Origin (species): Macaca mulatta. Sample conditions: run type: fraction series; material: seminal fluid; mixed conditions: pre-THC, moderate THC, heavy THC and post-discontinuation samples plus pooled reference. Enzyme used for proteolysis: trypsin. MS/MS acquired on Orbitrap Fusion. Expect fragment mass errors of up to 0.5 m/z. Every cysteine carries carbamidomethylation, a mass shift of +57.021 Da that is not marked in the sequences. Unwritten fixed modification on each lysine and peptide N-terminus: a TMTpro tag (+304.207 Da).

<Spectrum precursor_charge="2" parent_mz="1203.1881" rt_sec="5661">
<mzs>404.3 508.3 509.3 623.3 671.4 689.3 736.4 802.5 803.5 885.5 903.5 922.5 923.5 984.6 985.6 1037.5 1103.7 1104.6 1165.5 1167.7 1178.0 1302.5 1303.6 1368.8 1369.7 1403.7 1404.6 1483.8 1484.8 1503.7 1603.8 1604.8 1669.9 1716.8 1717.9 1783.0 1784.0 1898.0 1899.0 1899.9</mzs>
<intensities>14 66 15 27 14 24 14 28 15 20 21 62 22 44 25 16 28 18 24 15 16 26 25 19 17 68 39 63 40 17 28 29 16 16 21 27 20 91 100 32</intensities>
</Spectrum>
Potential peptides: {"VVSVLTVTHQDWLN[+0.9840]GK": 0.99}
PTMs: deamidation on N14
Formula: C97[13C]14H179N23[15N]4O31
Monoisotopic mass: 2404.3611 Da
Precursor error: +0.2 ppm
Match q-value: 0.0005
Matched peaks: 404.3 = b1 | 508.3 = y2 | 509.3 = y2 isotope | 623.3 = y3 | 671.4 = b4-H2O | 689.3 = b4 | 736.4 = y4 | 802.5 = b5 | 803.5 = b5 isotope | 885.5 = b6-H2O | 903.5 = b6 | 922.5 = y5 | 923.5 = y5 isotope | 984.6 = b7-H2O | 985.6 = b7-H2O isotope | 1037.5 = y6 | 1103.7 = b8 | 1104.6 = b8 isotope | 1165.5 = y7 | 1302.5 = y8 | 1303.6 = y8 isotope | 1368.8 = b10 | 1369.7 = b10 isotope | 1403.7 = y9 | 1404.6 = y9 isotope | 1483.8 = b11 | 1484.8 = b11 isotope | 1603.8 = y11 | 1604.8 = y11 isotope | 1669.9 = b12 | 1716.8 = y12 | 1783.0 = b13 | 1784.0 = b13 isotope | 1898.0 = b14 | 1899.0 = b14 isotope